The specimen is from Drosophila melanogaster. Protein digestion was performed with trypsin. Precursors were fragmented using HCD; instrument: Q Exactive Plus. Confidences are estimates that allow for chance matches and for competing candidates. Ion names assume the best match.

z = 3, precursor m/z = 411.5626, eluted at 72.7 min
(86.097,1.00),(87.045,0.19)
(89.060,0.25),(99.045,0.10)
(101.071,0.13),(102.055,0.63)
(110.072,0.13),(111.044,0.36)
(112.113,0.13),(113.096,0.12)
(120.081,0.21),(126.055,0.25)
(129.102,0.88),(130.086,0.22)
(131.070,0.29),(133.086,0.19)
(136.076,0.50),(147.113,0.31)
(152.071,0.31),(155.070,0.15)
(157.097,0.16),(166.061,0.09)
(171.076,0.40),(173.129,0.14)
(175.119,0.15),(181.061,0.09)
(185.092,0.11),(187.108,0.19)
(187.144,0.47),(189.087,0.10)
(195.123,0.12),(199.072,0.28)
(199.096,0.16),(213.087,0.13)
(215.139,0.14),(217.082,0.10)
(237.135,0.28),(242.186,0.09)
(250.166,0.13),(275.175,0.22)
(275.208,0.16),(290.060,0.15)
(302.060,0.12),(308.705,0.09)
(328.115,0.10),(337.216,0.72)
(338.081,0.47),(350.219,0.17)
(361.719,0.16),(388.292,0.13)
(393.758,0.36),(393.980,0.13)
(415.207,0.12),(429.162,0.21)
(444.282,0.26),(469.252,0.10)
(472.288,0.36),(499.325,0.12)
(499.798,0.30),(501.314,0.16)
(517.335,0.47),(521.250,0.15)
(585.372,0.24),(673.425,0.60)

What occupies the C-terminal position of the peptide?
It is lysine (K).

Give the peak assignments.
| m/z | ion |
|---|---|
| 147.113 | y1+ |
| 275.208 | y2+ |
| 388.292 | y3+ |
| 517.335 | y4+ |
| 308.705 | y5++ |
| 673.425 | y6+ |
| 337.216 | y6++ |
| 393.758 | y7++ |
| 444.282 | y8++ |
| 217.082 | b2+ |
| 129.102 | y1-H2O+ |
| 130.086 | y1-NH3+ |
| 499.325 | y4-H2O+ |
| 250.166 | y4-H2O++ |
| 499.798 | y9-H2O++ |
| 199.072 | b2-H2O+ |
| 328.115 | b3-H2O+ |
| 429.162 | b4-H2O+ |
| 102.055 | a1+ |
| 189.087 | a2+ |
| 157.097 | int GV |
| 187.144 | int TL-CO |
| 215.139 | int TL |
| 242.186 | int IK |
| 86.097 | Imm-L/I |

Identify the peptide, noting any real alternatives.
- ESETLGVEIKK | 0.99

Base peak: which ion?
It is Imm-L/I at m/z 86.097: the immonium ion of leucine or isoleucine.

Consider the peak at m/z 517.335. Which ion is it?
m/z 517.335 represents y4+, namely the last 4 residues (EIKK), charge 1+.